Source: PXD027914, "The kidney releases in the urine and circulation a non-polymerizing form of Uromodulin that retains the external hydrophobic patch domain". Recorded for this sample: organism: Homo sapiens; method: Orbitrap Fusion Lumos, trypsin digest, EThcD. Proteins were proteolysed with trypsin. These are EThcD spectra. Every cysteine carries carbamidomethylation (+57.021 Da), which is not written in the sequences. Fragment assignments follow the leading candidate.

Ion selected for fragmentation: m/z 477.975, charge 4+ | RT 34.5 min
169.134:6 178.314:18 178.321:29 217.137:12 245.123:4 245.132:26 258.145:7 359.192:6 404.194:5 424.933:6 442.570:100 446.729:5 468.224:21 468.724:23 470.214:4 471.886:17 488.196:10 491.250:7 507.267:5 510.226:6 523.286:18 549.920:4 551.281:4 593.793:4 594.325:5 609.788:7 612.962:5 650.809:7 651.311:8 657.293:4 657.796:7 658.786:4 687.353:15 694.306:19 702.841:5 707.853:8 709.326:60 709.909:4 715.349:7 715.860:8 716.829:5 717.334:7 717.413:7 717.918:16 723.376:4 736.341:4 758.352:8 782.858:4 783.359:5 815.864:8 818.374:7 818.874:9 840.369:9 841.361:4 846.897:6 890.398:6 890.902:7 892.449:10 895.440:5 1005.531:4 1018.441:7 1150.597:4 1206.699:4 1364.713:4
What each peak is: 1018.441: z9, 658.786: z12^2+ +SPN, 694.306: z13^2+ +A, 758.352: z14^2+ +K, 815.864: z15^2+ +D, 523.286: c4, 594.325: c5 +A, 892.449: c8 +SPN, 446.729: c8^2+, 1005.531: c9 +L, 702.841: c12^2+ +MMH, 782.858: c13^2+ +C, 818.374: c14^2+ +A, 890.398: c16^2+ +SG, 657.796: y12-18^2+, 245.132: b2-18, 245.123: b4-17^2+, 783.359: c13^2+ 13C, 818.874: c14^2+ 13C, 890.902: c16^2+ 13C
Sequences that fit:
#1 YVDKASPNLMMHCASGK 0.99
Calculated mass: 1907.8692 Da
Intensity explained: 25%
Precursor neutral mass: 1907.871 Da